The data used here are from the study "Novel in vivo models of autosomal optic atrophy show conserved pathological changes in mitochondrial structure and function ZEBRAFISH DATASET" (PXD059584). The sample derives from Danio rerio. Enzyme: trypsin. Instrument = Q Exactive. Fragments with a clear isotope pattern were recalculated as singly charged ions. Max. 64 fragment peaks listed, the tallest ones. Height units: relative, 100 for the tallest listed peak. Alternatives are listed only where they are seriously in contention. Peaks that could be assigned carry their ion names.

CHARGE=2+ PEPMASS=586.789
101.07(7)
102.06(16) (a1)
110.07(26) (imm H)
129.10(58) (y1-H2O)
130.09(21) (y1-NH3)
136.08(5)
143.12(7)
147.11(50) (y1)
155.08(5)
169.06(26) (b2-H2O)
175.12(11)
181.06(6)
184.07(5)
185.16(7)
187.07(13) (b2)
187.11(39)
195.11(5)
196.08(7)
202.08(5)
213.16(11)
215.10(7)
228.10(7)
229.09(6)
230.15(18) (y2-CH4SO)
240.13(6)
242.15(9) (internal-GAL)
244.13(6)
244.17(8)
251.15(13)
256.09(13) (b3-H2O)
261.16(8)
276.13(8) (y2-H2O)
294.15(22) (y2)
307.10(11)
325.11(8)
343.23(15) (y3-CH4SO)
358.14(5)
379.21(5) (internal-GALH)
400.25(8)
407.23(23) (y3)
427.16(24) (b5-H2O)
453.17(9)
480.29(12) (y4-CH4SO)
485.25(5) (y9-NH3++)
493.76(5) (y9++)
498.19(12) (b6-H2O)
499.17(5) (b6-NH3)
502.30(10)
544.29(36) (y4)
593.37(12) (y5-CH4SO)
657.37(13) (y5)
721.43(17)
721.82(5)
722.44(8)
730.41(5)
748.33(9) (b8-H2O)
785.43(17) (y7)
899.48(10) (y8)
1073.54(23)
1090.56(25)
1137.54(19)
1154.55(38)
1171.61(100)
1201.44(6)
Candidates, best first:
1. EGSNGALHLM[Oxidation]K 99%
Modifications: oxidation on M10; Chemical formula: C48H81N15O17S; Monoisotopic mass: 1171.5656 Da; Share of listed intensity explained: 50%; Cleavages seen: 8 of 10; Protein match: Periostin (postnb, A0A0R4IS83); Residues: 479-489; Organism: Danio rerio; Observed mass: 1171.563 Da; Order not shown by the fragments: E1-G2, G5-A6